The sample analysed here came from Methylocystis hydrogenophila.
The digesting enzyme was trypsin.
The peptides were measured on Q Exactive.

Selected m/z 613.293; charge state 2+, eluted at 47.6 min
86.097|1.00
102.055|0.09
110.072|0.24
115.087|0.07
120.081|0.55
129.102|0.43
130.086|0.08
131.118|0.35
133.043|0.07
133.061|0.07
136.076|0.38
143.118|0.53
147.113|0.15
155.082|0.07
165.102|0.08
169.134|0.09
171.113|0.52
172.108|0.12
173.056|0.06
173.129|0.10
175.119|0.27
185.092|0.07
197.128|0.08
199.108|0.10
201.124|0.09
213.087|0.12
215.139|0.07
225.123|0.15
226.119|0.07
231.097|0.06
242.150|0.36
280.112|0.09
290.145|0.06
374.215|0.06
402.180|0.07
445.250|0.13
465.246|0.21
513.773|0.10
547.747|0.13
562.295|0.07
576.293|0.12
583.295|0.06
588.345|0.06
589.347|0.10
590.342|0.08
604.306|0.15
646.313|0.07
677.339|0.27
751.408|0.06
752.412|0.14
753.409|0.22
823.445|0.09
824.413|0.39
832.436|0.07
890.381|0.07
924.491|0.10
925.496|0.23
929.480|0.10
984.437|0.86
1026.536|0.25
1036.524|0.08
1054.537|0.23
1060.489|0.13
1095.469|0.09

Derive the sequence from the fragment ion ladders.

The precursor ion at m/z 613.293 carries charge 2+, so its neutral mass is 1224.571 Da.

Start at 19.018 (water plus a proton) and follow the y series from the C-terminus:
y1 175.119: +156.101 = R
y3 374.215: +199.096 = possibly A + Q (order not shown)
y4 445.250: +71.035 = A
y5 576.293: +131.043 = M
y6 677.339: +101.046 = T
y7 824.413: +147.074 = F
y8 984.437: +160.024 = C(+57.02)
From the last y ion up to MH+: 241.14 = possibly L/I + Q (order not shown)

b ions, from the N-terminus, starting at a proton (1.007):
b2 242.150: +241.143 = possibly L/I + Q (order not shown)
b3 402.180: +160.030 = C(+57.02)

Combined: [241.143]C[Carbamidomethyl]FTMA[199.096]R. These steps give only the mass of each gap.

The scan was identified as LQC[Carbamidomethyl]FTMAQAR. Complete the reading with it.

Gap 241.143 -> LQ (241.143)
Gap 199.096 -> QA (199.096)
Total: 1224.574 Da calculated, 1224.571 Da from the precursor.

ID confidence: almost certain, 99%
Peak assignments: [(86.097, "imm. L/I"), (120.081, "imm. F"), (133.043, "imm. C(cam)"), (175.119, "y1+"), (225.123, "b2-NH3+"), (242.150, "b2+"), (374.215, "y3+"), (402.180, "b3+"), (445.250, "y4+"), (547.747, "y9-H2O++"), (576.293, "y5+"), (677.339, "y6+"), (824.413, "y7+"), (984.437, "y8+"), (1095.469, "y9-NH3+")]